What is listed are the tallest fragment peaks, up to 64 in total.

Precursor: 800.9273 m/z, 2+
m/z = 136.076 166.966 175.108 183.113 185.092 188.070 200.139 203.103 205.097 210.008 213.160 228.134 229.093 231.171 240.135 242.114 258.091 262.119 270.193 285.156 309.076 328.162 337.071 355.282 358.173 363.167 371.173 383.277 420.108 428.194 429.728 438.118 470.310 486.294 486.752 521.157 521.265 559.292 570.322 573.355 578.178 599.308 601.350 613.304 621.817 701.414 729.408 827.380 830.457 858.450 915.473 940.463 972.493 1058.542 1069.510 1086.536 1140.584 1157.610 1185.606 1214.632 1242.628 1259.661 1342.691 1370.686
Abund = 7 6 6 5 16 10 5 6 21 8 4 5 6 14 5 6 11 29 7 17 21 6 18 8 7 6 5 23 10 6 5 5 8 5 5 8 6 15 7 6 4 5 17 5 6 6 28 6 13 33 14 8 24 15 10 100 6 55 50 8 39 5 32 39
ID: RIISMQEGGNVGQVL 99%
Modifications: none
Chemical formula: C67H117N21O22S
Calculated mass: 1599.8403 Da
Mass error: -0.1 ppm
Protein: Probable arginine kinase F46H5.3 (F46H5.3, Q10454)
Organism: Caenorhabditis elegans
Order not shown by the fragments: R1-I2, V14-L15
Labelled peaks: 231.171 = y2; 270.193 = b2; 383.277 = b3; 470.310 = b4; 601.350 = b5; 729.408 = b6; 858.450 = b7; 429.728 = b7²⁺; 915.473 = b8; 972.493 = b9; 486.752 = b9²⁺; 1086.536 = b10; 1185.606 = b11; 1242.628 = b12; 621.817 = b12²⁺; 1370.686 = b13; 213.160 = y2-H2O; 1069.510 = b10-NH3; 613.304 = b12-NH3²⁺; 355.282 = a3; 573.355 = a5; 701.414 = a6; 830.457 = a7; 1058.542 = a10; 1157.610 = a11; 1214.632 = a12; 1342.691 = a13; 200.139 = int QV-CO; 228.134 = int QV; 229.093 = int GGN; 285.156 = int VGQ; 328.162 = int GGNV

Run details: The sample originates from Caenorhabditis elegans. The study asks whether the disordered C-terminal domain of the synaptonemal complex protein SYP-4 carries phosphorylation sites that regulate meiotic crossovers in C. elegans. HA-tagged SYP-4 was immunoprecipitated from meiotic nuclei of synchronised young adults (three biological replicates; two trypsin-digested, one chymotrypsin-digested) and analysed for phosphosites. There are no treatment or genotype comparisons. The sample: strain: syp-4::ha(ie29); gfp::cosa-1(meIs8); genotype: HA-tagged SYP-4, GFP-tagged COSA-1; material: meiotic nuclei from germline; time: young adult (48 hours after L1); medium: peptone-enriched nematode growth medium with E. coli OP50; treatment: bait: anti-HA antibody (SYP-4::HA); extract: anti-HA immunoprecipitation, in-gel digestion. Protease used: chymotrypsin.